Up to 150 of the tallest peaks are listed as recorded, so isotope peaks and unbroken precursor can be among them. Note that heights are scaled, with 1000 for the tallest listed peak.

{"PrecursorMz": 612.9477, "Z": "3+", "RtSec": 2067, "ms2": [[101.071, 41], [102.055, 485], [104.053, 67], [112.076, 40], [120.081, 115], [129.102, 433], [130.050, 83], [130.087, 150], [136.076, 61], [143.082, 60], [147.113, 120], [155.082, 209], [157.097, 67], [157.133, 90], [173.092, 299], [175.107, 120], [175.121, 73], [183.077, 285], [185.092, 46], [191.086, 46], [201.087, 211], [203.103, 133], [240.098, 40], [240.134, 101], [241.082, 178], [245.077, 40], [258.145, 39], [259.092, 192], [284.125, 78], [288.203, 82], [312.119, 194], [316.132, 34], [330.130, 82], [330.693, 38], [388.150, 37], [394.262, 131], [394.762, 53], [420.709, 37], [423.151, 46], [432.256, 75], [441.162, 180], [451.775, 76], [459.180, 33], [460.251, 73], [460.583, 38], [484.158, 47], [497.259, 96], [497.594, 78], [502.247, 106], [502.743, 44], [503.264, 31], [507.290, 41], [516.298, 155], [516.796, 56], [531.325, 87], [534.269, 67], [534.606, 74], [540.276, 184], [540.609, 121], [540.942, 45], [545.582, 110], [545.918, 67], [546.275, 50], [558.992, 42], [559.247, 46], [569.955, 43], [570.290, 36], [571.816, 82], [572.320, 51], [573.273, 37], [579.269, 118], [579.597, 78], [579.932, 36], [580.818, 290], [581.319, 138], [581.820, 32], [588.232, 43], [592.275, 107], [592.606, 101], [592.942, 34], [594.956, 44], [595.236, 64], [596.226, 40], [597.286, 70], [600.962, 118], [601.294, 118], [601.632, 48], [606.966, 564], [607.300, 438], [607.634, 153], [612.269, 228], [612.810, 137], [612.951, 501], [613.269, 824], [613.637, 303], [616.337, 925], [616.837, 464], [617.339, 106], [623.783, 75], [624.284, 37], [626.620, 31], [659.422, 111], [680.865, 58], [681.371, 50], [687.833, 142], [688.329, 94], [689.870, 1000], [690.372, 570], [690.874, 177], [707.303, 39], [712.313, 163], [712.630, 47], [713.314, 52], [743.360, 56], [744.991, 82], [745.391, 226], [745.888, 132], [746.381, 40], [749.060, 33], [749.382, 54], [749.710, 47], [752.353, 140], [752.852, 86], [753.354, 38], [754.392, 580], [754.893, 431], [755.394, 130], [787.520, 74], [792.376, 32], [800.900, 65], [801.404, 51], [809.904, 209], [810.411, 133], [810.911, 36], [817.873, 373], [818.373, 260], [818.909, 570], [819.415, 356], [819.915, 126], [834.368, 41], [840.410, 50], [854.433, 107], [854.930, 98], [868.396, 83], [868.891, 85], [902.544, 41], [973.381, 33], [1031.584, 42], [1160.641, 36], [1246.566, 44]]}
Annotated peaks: immonium E (102.055), immonium M (104.053), y1-H2O (129.102), y1-NH3 (130.087), immonium Y (136.076), y1 (147.113), a2 (175.107), b2-H2O (185.092), b2 (203.103), y2-H2O (258.145), b3-H2O (316.132), y7++ (420.709), y14+++ (545.582), y14+++ 13C (545.918), b5-H2O (573.273), y15+++ (579.269), y5 (597.286), precursor+++ (612.951), y11++ (623.783), y11++ 13C (624.284), y12++ (687.833), y12++ 13C (688.329), y6 (712.313), y6 13C (713.314), y13++ (752.353), y13++ 13C (752.852), y13++ 13C2 (753.354), y14++ (817.873), y14++ 13C (818.373), b8 (834.368), y7 (840.410), y15++ (868.396), y15++ 13C (868.891), y11 (1246.566)
Top hit: TTMEKGGEYKDYSAEK
Conf.: 0.99
Other possibilities: none
Molecular formula: C78H121N19O30S | Theoretical neutral mass: 1835.8247 Da | Precursor mass error: -1.9 ppm | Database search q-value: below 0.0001 | Neutral mass: 1835.821 Da
Likely also present: EAEEFAEEDKKVKER, 3+, precursor 612.97. Ions: y1 (175.121), b2 (201.087), b3 (330.130), y3 (432.256), y4 (531.325), y5 (659.422), y6 (787.520), y7 (902.544), y8 (1031.584)

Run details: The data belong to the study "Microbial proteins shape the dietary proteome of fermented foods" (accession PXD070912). The protein sample was treated with trypsin for digestion. Data were collected with HCD fragmentation on Orbitrap Exploris 480.